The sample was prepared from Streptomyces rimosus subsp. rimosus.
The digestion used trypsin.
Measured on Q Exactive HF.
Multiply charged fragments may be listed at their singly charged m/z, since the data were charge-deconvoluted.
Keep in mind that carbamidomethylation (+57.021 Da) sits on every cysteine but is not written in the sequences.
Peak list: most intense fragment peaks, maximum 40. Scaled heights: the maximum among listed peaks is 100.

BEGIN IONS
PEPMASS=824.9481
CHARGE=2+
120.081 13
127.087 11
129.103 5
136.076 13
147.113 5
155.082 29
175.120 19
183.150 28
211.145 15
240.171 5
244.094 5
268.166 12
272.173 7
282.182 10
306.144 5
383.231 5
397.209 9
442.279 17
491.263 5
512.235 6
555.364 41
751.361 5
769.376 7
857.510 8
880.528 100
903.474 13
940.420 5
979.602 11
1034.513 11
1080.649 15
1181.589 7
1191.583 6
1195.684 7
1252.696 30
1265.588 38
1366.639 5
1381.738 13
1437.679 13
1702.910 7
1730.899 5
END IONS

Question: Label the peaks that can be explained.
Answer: 127.087 (a2); 155.082 (b2); 175.120 (y1); 183.150 (internal-PL-CO); 211.145 (internal-PL); 240.171 (a3); 268.166 (b3); 282.182 (internal-IPA); 397.209 (b4); 442.279 (y4); 512.235 (internal-PLEGD); 555.364 (y5); 751.361 (b8-H2O); 769.376 (b8); 880.528 (y8); 979.602 (y9); 1080.649 (y10); 1252.696 (y12); 1381.738 (y13)

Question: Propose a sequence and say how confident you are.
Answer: GPLEGDTVPLDIPAVR (secure, 99%)

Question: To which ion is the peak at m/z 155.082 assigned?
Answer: The peak at m/z 155.082 is assigned to b2, which represents the first 2 residues (GP), charge 1+.

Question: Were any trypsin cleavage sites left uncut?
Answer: No missed sites.

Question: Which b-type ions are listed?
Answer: b2, b3, b4 and b8.